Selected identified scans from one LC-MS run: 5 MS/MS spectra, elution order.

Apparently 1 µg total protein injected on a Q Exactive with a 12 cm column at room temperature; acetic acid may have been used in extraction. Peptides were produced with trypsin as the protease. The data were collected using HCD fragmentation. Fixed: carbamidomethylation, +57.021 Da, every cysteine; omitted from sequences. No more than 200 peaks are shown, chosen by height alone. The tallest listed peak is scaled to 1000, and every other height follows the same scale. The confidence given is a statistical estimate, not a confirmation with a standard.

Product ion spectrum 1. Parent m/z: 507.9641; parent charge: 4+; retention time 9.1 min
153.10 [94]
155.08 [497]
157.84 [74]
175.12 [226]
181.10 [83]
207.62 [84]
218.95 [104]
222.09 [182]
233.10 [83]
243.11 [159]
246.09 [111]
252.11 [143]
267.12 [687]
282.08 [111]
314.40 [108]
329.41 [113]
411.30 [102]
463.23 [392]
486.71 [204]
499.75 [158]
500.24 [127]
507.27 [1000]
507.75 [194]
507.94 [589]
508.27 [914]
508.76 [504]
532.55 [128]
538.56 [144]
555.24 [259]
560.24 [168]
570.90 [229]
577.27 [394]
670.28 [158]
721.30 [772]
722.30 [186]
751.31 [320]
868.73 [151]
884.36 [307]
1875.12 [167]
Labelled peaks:
- y1+ +R, 175.12
- y4+ +SNS, 463.23
- y5+ +N, 577.27
- y9++, 486.71
- y10++ +H, 555.24
- y13++ +YND, 751.31
- b2+ +GP, 155.08
- b16++, 884.36
- y5-NH3+, 560.24
Candidates:
1. GPMNQYNDHGSNHNSNSR, 90%
Formula: C79H117N31O31S
Calculated mass: 2027.8252 Da
Share of listed intensity explained: 27%

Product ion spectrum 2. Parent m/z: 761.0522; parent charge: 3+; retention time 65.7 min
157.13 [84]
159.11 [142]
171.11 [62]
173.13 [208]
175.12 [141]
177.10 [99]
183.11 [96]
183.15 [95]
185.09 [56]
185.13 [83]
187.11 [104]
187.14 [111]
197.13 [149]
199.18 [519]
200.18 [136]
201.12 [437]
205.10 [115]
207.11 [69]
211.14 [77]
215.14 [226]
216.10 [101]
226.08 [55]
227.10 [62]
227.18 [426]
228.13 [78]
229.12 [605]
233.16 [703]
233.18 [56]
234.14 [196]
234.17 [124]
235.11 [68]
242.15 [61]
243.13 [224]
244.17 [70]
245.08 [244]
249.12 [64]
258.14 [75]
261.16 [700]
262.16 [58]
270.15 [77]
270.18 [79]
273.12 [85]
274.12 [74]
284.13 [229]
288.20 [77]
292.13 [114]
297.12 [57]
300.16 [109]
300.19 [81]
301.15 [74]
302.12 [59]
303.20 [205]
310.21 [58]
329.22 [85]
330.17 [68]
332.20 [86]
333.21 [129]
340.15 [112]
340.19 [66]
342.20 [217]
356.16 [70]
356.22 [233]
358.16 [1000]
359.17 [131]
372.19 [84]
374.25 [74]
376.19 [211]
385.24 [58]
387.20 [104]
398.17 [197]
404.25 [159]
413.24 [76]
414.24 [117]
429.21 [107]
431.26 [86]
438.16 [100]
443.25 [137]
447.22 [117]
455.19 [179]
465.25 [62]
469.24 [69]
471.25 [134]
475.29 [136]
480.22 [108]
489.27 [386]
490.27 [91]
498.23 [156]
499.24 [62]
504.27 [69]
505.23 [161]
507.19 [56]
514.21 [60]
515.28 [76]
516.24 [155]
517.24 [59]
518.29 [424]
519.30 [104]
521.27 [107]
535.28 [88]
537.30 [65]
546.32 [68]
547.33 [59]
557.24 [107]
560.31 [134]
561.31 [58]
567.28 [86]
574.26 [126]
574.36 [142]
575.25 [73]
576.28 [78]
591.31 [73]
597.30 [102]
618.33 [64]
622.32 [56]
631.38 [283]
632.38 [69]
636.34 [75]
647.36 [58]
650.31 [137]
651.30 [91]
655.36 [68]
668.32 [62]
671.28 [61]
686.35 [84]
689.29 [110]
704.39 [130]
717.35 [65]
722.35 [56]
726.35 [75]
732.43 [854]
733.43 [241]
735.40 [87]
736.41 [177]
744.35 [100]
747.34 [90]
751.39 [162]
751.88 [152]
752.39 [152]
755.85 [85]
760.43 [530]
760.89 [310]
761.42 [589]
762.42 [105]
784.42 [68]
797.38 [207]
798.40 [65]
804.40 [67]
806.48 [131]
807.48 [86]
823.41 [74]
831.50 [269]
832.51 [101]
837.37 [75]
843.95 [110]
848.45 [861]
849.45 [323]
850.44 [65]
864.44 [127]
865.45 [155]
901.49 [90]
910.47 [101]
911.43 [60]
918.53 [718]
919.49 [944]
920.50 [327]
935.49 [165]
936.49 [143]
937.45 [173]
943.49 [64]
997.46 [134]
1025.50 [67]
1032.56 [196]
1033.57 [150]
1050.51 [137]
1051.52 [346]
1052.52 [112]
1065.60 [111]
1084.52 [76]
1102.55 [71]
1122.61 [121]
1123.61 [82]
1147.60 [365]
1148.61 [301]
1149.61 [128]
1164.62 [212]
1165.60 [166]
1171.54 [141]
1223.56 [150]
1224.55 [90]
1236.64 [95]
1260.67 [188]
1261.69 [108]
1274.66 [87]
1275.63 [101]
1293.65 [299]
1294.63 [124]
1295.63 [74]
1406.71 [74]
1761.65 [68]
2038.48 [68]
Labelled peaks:
- y3+ +GVK, 303.20
- y4+ +Q, 431.26
- y5+ +S, 518.29
- y6+ +L, 631.38
- y7+ +T, 732.43
- y8+ +V, 831.50
- y9+ +S, 918.53
- y10+ +F, 1065.60
- y11+ +G, 1122.61
- b2+ +ID, 229.12
- b3+ +E, 358.16
- b4+ +I, 471.25
- y4-NH3+, 414.24
- y9-NH3+, 901.49
- y15-H2O++, 751.39
- y17-H2O++, 823.41
- b3-H2O+, 340.15
- b7-H2O+, 744.35
- a2+, 201.12
- a3+, 330.17
- a4+, 443.25
- int SQG, 273.12
- int FGS-H2O, 274.12
- int PGE, 284.13
- int FGS, 292.13
- int SQGV, 372.19
- int PGEN, 398.17
- int EIFG, 447.22
- int PGENG, 455.19
- int DEIF, 505.23
- b3+ isotope, 359.17
- y5+ isotope, 519.30
- y6+ isotope, 632.38
- y7+ isotope, 733.43
- y8+ isotope, 832.51
- y11+ isotope, 1123.61
Candidates:
1. IDEIFGSPGENGFSVTLSQGVK, 99%
Formula: C101H157N25O35
Calculated mass: 2280.1274 Da
Share of listed intensity explained: 26%
Looks chimeric with: FLIDLASGGTAAAVSK, charge 2, m/z 760.92; its peaks: y2+ 234.14, b2+ 261.16, y3+ 333.21, b3+ 374.25, y4+ 404.25, y5+ 475.29, b4+ 489.27, y6+ 546.32, y8+ 704.39, b7+ 760.43, y9+ 761.42, y10+ 848.45, y13+ 1147.60, y14+ 1260.67

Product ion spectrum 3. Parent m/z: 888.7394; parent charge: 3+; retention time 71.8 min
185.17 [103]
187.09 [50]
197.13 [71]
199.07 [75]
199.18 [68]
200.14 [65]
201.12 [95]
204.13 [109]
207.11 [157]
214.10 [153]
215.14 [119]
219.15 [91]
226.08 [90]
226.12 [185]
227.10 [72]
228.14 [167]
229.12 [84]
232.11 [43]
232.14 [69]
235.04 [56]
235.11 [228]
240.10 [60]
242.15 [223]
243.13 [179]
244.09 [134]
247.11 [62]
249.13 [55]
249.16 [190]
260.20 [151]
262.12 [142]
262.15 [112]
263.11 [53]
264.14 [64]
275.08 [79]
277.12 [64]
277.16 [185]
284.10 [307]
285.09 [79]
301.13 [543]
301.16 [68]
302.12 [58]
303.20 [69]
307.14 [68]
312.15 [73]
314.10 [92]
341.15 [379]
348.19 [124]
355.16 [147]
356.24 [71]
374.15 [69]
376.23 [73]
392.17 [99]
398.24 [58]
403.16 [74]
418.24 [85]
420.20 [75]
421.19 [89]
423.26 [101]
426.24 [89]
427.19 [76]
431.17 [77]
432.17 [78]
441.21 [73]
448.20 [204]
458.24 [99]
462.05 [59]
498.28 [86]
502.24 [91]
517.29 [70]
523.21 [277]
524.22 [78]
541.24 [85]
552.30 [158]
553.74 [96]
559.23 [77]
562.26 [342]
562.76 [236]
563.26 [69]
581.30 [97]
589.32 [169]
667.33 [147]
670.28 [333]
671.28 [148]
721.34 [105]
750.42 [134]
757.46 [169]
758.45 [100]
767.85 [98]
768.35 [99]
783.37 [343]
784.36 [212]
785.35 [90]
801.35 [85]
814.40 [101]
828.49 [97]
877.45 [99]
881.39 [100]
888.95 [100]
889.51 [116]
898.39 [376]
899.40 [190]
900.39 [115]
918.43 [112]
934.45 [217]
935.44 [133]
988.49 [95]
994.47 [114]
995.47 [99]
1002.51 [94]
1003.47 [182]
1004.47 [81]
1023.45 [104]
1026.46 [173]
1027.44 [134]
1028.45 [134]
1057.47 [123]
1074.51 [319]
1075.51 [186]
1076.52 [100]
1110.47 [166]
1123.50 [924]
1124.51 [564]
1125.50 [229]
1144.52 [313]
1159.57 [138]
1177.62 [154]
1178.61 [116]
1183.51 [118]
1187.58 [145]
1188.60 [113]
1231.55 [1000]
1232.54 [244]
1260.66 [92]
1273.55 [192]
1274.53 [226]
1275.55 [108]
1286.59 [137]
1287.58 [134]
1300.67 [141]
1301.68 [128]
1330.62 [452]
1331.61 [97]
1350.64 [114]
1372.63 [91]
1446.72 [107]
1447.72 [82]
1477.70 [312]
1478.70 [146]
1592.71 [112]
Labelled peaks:
- y2+ +GR, 232.14
- y3+ +C, 392.17
- y4+ +M, 523.21
- y5+ +F, 670.28
- y6+ +L, 783.37
- y7+ +D, 898.39
- y8+ +Q, 1026.46
- y9+ +P, 1123.50
- y9++, 562.26
- y10+ +Y, 1286.59
- b2+ +LY, 277.16
- b3+ +V, 376.23
- b6+ +ANC, 721.34
- b8+ +NV, 934.45
- y9-NH3++, 553.74
- a2+, 249.16
- int PQD, 341.15
- int CNV, 374.15
- y4+ isotope, 524.22
- y9++ isotope, 562.76
- y5+ isotope, 671.28
- y7+ isotope, 899.40
- y9+ isotope, 1124.51
- y9+ 2nd isotope, 1125.50
Candidates:
1. LYVANCNVLESDYPQDLFMCGR, 90%
Formula: C115H174N30O37S3
Calculated mass: 2663.1818 Da
Share of listed intensity explained: 26%
Looks chimeric with: WNFVSSENFDEYLK, charge 2, m/z 889.41; its peaks: y2+ 260.20, b2+ 301.13, b3+ 448.20, y4+ 552.30, y6+ 814.40, y9+ 1144.52, y10+ 1231.55, y11+ 1330.62, y12+ 1477.70

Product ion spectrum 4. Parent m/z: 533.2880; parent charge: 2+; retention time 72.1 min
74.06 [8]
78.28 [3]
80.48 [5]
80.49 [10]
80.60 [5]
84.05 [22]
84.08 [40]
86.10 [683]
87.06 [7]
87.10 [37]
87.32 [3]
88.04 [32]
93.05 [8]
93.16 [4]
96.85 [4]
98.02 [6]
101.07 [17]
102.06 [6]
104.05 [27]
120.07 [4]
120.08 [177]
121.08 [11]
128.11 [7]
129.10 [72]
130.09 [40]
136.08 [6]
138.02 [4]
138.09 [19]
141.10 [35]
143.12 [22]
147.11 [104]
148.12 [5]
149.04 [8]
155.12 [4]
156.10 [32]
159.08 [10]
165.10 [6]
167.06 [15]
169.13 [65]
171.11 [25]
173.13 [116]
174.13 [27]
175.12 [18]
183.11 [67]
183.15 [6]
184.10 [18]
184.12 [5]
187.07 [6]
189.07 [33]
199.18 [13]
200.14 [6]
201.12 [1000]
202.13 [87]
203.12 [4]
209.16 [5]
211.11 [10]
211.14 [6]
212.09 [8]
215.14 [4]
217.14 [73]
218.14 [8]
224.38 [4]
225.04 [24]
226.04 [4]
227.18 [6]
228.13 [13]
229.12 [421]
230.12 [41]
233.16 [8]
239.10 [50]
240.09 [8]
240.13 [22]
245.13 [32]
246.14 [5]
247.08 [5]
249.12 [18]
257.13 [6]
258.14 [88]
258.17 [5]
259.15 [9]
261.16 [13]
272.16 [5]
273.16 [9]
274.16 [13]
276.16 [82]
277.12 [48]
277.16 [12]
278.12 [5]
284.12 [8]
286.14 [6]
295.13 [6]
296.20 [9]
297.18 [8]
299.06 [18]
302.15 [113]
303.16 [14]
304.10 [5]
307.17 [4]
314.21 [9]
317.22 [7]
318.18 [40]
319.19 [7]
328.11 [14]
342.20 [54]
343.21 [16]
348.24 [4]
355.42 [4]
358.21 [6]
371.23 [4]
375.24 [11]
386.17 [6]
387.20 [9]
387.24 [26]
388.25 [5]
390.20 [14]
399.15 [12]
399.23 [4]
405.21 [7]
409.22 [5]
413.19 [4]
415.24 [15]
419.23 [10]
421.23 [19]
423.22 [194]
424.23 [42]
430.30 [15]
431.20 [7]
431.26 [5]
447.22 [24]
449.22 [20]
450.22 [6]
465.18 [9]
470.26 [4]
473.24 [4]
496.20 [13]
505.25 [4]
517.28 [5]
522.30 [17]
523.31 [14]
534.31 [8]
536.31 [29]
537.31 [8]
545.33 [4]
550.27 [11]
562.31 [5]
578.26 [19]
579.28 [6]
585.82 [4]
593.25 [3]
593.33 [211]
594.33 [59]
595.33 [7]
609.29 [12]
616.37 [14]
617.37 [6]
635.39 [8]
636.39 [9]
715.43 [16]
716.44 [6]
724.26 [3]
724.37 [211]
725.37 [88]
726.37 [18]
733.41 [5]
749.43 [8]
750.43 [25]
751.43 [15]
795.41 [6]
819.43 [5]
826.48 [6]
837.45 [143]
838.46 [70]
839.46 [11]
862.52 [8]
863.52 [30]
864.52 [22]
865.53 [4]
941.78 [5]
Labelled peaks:
- y1+ +K, 147.11
- y2+ +E, 276.16
- y3+ +F, 423.22
- y4+ +I, 536.31
- y5+ +G, 593.33
- y6+ +M, 724.37
- y7+ +L, 837.45
- y7++, 419.23
- b2+ +DL, 229.12
- b3+ +L, 342.20
- b4+ +M, 473.24
- y1-H2O+, 129.10
- y1-NH3+, 130.09
- y2-H2O+, 258.14
- y3-H2O+, 405.21
- b2-H2O+, 211.11
- a1+, 88.04
- a2+, 201.12
- a3+, 314.21
- int GI-CO, 143.12
- int GI, 171.11
- int MG, 189.07
- int LL-CO, 199.18
- int LM-CO, 217.14
- int LL, 227.18
- int IF-CO, 233.16
- int LM, 245.13
- int FE-CO, 249.12
- int IF, 261.16
- int FE, 277.12
- int LMG, 302.15
- int GIF, 318.18
- int IFE, 390.20
- int LLMG, 415.24
- int GIFE, 447.22
- int MGIF, 449.22
- imm. E-H2O, 84.05
- imm. K-NH3, 84.08
- imm. L/I, 86.10
- imm. E, 102.06
- imm. M, 104.05
- imm. F, 120.08
- imm. L/I isotope, 87.10
- imm. F isotope, 121.08
- y1+ isotope, 148.12
- a2+ isotope, 202.13
- int LM-CO isotope, 218.14
- b2+ isotope, 230.12
- int LM isotope, 246.14
- y2-H2O+ isotope, 259.15
- y2+ isotope, 277.16
- int FE isotope, 278.12
- int LMG isotope, 303.16
- int GIF isotope, 319.19
- b3+ isotope, 343.21
- y3+ isotope, 424.23
- int MGIF isotope, 450.22
- y4+ isotope, 537.31
- y5+ isotope, 594.33
- y5+ 2nd isotope, 595.33
- y6+ isotope, 725.37
- y7+ isotope, 838.46
- y7+ 2nd isotope, 839.46
Candidates:
1. DLLMGIFEK, 99%
Formula: C49H80N10O14S
Calculated mass: 1064.5576 Da
Share of listed intensity explained: 78%
Looks chimeric with: SILNLFSLR, charge 2, m/z 531.82; its peaks: y1+ 175.12, y3+ 375.24, y4+ 522.30, y5+ 635.39, y6+ 749.43, y7+ 862.52

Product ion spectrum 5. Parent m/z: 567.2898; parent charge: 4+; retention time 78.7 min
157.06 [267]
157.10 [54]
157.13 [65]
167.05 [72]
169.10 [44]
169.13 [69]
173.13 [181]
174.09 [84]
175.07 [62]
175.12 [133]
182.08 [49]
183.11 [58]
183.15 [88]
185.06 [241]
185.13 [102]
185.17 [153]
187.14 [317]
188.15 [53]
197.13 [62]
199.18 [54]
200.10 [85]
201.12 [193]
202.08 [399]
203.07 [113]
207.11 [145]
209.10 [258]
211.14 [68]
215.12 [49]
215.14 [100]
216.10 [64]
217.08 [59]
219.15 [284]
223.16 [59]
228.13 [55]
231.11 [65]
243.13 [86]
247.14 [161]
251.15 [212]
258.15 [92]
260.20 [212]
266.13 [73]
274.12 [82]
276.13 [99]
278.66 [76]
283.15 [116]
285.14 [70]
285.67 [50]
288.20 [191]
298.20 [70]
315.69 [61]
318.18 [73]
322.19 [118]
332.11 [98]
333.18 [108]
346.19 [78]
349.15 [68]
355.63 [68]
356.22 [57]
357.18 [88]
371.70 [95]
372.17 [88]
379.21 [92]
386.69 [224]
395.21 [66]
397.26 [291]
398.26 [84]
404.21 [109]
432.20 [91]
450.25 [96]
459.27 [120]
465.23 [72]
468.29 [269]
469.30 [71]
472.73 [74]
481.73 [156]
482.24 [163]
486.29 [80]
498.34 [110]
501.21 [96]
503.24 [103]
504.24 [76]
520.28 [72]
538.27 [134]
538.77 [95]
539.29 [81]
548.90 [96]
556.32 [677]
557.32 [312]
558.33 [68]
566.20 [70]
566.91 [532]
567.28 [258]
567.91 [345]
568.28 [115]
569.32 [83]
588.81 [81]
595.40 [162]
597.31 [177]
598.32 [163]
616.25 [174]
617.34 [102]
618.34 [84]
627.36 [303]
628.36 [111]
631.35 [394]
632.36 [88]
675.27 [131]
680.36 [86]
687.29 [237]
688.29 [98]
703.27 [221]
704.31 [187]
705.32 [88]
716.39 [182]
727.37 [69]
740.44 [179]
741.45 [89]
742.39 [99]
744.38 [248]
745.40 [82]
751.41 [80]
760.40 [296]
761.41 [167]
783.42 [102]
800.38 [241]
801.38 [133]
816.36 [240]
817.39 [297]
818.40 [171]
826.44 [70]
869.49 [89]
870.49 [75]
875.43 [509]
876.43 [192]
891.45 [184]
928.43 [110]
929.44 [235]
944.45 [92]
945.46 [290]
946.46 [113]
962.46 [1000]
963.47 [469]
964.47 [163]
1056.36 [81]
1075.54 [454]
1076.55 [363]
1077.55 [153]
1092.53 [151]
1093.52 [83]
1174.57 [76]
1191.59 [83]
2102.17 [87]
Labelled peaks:
- y2+ +LK, 260.20
- y3+ +H, 397.26
- y4+ +A, 468.29
- y5+ +Y, 631.35
- y6+ +E, 760.40
- y7+ +D, 875.43
- y8+ +S, 962.46
- y8++, 481.73
- y9+ +L, 1075.54
- y9++, 538.27
- b2+ +SN, 202.08
- b3+ +F, 349.15
- b6+ +FHA, 704.31
- b7+ +I, 817.39
- b8+ +Q, 945.46
- b9+ +F, 1092.53
- b10+ +V, 1191.59
- y6-H2O+, 742.39
- y6-H2O++, 371.70
- y8-H2O+, 944.45
- y8-H2O++, 472.73
- b2-NH3+, 185.06
- b5-NH3+, 616.25
- b6-NH3+, 687.29
- b7-NH3+, 800.38
- b8-NH3+, 928.43
- b10-NH3+, 1174.57
- a2+, 174.09
- int HAI, 322.19
- int SDE, 332.11
- int YAH, 372.17
- int FFH, 432.20
- int HAIQ, 450.25
- int EYAH, 501.21
- int FFHA, 503.24
- y3+ isotope, 398.26
- y4+ isotope, 469.30
- y8++ isotope, 482.24
- y9++ isotope, 538.77
- b6-NH3+ isotope, 688.29
- b6+ isotope, 705.32
- y6+ isotope, 761.41
- b7-NH3+ isotope, 801.38
- b7+ isotope, 818.40
- y7+ isotope, 876.43
- b8+ isotope, 946.46
- y8+ isotope, 963.47
- y8+ 2nd isotope, 964.47
Candidates:
1. SNFFHAIQFVLSDEYAHLK, 99%
Formula: C107H152N26O29
Calculated mass: 2265.1219 Da
Share of listed intensity explained: 41%